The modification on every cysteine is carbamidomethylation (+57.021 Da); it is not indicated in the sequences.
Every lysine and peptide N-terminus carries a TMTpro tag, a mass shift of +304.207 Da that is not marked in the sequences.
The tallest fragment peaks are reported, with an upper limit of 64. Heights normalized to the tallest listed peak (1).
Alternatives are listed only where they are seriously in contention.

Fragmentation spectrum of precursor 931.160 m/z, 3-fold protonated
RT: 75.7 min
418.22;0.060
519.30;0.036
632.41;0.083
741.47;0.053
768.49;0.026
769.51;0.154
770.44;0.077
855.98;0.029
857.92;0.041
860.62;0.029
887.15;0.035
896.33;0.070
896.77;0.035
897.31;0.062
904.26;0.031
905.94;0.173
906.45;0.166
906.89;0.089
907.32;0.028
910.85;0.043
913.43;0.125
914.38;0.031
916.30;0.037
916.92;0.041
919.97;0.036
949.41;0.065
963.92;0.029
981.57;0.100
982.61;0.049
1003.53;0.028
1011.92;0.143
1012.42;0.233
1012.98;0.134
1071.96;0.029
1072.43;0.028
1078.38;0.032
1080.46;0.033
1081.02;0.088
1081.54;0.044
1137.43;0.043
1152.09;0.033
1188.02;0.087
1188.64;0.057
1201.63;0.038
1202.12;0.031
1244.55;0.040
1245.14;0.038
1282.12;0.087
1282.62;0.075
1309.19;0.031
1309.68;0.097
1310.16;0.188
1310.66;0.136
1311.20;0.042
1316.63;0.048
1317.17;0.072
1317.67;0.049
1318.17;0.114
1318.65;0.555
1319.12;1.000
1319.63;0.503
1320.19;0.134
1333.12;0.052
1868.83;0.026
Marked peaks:
418.22: b1+
519.30: b2+
632.41: b3+
741.47: a4+
769.51: b4+
770.44: b4+ M+1
905.94: y12++
913.43: b11-H2O++ or b11-NH3++
949.41: y7+
981.57: b6+
982.61: b6+ M+1
1012.42: y14++
1078.38: y8+
1081.02: y15++
1188.02: y17++
1309.68: b17++
Peptide call: LTLHPDENGKEWSWVSER
Probability: 0.99
Molecular formula: C113[13C]14H193N29[15N]4O37; Backbone bonds with an ion: 8 of 17; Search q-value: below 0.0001; Neutral mass: 2790.458 Da

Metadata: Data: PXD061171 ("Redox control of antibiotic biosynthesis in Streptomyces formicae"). Sample source (organism): Streptomyces formicae. The sample: material: whole-cell biomass; medium: SFM agar; time: 5 days growth. For digestion, trypsin was used. Acquisition details: instrument Orbitrap Eclipse, fragmentation CID. Expect fragment mass errors of up to 0.5 m/z.